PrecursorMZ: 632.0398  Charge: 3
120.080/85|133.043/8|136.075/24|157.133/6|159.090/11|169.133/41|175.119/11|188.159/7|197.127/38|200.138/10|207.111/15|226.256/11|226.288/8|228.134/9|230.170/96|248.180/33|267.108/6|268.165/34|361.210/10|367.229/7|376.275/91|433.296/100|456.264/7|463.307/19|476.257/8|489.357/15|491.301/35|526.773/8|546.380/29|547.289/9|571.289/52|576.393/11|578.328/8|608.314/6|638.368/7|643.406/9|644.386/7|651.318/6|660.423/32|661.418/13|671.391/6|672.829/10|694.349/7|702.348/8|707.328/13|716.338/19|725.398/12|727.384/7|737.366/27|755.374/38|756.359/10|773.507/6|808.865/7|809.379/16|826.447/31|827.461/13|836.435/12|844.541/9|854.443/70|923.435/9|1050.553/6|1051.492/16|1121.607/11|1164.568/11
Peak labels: cleaved tag 230.170, int. PVA 268.165, y1+ 376.275, y2+ 433.296, b2+ 456.264, y3+ 546.380, b3+ 571.289, y4+ 660.423, a5+ 727.384, b5-H2O+ 737.366, b5+ 755.374, y5+ 773.507, a6+ 826.447, b6-H2O+ 836.435, y6+ 844.541, b6+ 854.443, b9+ 1121.607
Top candidate: (+229.16)-PEDPSVPVALNIGK(+229.16) (confidence 99%)
Theoretical neutral mass: 1893.0977 Da
Explained intensity: 50%
Protein: ATP-dependent RNA helicase A (DHX9, Q08211)
Species: Homo sapiens
Peptide ends: one end was not made by the enzyme
Stretches of unproven order: P1-E2, P4-S5, P7-V8

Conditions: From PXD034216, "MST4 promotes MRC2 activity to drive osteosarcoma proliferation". Species: Homo sapiens. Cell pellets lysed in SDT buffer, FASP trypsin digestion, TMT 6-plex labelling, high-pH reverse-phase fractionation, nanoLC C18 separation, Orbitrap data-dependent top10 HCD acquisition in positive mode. Experimental condition: strain: SaOS-2; material: osteosarcoma cells; tmt mix: MST4 overexpression and empty vector control, three replicates each. The digest was prepared with trypsin. The instrument was Orbitrap Fusion, and the fragmentation method was HCD.